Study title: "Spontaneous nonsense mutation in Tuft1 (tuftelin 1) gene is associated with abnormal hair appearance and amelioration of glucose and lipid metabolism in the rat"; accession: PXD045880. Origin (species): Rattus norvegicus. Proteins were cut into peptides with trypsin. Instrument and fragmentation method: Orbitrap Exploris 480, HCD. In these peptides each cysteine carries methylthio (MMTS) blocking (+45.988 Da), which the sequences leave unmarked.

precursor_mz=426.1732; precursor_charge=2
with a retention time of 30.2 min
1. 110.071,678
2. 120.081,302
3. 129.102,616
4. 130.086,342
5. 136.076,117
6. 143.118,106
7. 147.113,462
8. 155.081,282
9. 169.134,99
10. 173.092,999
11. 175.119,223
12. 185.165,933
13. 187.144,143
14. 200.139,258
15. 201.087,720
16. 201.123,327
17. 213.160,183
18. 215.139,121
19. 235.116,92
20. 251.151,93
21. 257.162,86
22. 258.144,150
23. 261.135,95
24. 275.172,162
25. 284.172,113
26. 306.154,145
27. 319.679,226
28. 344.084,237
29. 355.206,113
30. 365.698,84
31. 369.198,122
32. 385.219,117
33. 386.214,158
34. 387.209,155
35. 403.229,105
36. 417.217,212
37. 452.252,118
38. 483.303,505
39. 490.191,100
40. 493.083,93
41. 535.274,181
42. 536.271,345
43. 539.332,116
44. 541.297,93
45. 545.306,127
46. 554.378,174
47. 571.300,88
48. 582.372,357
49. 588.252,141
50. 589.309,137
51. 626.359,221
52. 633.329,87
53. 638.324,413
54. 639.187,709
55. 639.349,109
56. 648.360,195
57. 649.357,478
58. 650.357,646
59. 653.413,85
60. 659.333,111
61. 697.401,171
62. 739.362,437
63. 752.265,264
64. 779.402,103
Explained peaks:
147.113: y1 +K
490.191: y4 +GHC
639.187: y5 +C
752.265: y6 +I
213.160: b2 +VI
129.102: y1-H2O
130.086: y1-NH3
185.165: a2
344.084: int(CGH)
493.083: int(CGHC)
110.071: H immonium
Best match: VICGHCK (0.95)
Theoretical neutral mass: 850.3322 Da; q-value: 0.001; From protein: Type 1 phosphatidylinositol 4,5-bisphosphate 4-phosphatase (Pip4p1, Q5PPM8); Stretches of unproven order: G4-C6